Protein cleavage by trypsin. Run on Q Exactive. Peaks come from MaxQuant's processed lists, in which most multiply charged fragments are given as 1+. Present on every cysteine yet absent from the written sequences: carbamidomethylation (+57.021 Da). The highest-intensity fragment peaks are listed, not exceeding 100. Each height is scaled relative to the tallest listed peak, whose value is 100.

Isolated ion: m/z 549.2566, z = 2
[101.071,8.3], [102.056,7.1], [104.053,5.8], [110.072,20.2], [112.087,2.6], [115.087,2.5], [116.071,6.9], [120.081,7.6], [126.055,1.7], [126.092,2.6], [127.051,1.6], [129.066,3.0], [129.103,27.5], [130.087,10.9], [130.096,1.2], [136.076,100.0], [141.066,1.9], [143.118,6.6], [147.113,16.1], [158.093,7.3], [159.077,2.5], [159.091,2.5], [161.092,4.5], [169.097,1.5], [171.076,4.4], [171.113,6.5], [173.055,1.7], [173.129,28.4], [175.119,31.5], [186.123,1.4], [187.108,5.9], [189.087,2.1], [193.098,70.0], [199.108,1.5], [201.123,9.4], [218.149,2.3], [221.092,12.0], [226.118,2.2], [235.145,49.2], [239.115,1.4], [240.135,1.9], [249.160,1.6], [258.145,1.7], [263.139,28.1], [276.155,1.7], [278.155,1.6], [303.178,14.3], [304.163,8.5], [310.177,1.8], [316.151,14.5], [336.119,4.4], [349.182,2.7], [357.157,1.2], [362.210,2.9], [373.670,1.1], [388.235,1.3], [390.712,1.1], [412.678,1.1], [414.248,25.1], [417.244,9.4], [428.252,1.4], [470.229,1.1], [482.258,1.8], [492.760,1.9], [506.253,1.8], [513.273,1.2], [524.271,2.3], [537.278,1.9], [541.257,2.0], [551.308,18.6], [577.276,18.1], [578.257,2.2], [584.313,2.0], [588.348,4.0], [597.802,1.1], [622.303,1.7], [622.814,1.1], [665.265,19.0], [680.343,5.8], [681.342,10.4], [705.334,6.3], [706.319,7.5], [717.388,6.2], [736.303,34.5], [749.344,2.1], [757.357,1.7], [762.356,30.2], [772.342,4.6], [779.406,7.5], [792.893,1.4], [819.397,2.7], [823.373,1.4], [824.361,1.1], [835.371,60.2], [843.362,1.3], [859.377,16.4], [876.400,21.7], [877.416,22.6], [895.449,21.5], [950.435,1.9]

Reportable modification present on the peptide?
No.

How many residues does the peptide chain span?
Residue count: 10.

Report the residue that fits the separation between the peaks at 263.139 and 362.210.
Peak-to-peak difference 99.071; matches valine (V), residue mass 99.068.

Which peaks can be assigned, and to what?
175.119 = y1 +R | 303.178 = y3 +GA | 665.265 = y6 +SCD | 736.303 = y7 +A | 835.371 = y8 +V | 263.139 = b2 +YV | 362.210 = b3 +V | 158.093 = y1-NH3 | 235.145 = a2 | 240.135 = int. VAS-H2O | 258.145 = int. VAS | 112.087 = imm(R-NH3) | 136.076 = imm(Y)

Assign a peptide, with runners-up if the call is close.
  YVVASCDGAR, probability 98%

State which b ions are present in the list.
b2 and b3.

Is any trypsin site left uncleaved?
Zero missed sites.

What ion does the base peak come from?
It is imm(Y) at m/z 136.076: the immonium ion of tyrosine.

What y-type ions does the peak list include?
y1, y3, y6, y7 and y8.